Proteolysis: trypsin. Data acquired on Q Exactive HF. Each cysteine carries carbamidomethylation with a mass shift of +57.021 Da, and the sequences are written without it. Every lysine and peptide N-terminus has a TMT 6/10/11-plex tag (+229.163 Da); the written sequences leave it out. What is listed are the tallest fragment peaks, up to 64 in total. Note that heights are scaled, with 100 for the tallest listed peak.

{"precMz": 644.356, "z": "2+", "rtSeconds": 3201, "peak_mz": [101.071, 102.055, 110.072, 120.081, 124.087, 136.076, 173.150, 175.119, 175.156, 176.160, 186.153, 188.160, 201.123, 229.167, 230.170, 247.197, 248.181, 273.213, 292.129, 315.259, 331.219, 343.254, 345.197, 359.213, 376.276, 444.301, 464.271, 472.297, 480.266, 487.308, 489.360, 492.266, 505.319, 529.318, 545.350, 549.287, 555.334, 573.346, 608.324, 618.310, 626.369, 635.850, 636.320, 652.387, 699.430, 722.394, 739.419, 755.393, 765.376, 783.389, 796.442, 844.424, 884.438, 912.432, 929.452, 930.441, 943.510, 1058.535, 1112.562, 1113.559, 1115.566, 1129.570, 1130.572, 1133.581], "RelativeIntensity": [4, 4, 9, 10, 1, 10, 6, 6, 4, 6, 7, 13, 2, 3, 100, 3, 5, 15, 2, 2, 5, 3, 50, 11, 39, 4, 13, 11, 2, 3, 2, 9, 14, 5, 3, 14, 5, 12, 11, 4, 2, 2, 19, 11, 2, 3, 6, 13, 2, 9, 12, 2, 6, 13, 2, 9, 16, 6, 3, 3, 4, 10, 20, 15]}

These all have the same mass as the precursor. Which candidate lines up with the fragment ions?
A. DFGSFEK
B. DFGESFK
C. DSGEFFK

A

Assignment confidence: confident, 99%
Peaks accounted for:
imm E	102.055
imm F	120.081
whole tag	230.170
int(FGS)	292.129
b1	345.197
y1	376.276
a2	464.271
y2-18	487.308
b2	492.266
y2	505.319
b3	549.287
a4	608.324
b4-18	618.310
b4	636.320
y3	652.387
y4-17	722.394
y4	739.419
a5	755.393
b5-18	765.376
b5	783.389
y5	796.442
a6	884.438
b6	912.432
y6	943.510